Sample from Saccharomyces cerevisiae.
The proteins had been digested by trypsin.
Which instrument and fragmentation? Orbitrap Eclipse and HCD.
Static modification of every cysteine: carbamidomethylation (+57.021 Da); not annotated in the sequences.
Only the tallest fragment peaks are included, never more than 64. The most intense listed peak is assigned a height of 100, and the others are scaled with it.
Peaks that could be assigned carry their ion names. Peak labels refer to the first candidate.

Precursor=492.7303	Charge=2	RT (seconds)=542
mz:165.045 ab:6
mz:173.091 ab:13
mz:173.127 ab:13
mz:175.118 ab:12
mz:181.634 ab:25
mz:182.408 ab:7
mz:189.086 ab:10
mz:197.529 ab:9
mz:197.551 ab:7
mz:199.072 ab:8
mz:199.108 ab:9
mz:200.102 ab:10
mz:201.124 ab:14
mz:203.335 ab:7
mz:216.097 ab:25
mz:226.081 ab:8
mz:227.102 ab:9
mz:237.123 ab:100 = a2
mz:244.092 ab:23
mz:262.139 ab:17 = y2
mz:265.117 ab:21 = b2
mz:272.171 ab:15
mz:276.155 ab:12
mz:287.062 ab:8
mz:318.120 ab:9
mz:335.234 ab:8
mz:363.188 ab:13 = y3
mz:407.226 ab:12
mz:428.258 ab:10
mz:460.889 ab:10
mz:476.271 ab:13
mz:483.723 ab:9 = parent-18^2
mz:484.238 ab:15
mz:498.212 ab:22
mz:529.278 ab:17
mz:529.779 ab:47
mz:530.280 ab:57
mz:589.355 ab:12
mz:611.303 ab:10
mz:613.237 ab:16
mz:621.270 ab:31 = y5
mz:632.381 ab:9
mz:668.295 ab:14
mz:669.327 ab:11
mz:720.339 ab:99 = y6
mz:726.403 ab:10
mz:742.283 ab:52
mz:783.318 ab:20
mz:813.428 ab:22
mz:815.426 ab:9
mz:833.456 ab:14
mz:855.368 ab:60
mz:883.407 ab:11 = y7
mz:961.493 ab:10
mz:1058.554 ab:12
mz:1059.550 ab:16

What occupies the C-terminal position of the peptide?
The residue is lysine (K).

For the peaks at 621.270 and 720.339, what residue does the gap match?
The separation is 99.069, consistent with valine (V) at residue mass 99.068.

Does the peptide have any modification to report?
None to report.

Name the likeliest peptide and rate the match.
* TYVEETDK: 0.95
Apparently also in the isolation window: KLEDYCR (2+), giving y1 175.118, y3 498.212, y4 613.237, y5 742.283, y6 855.368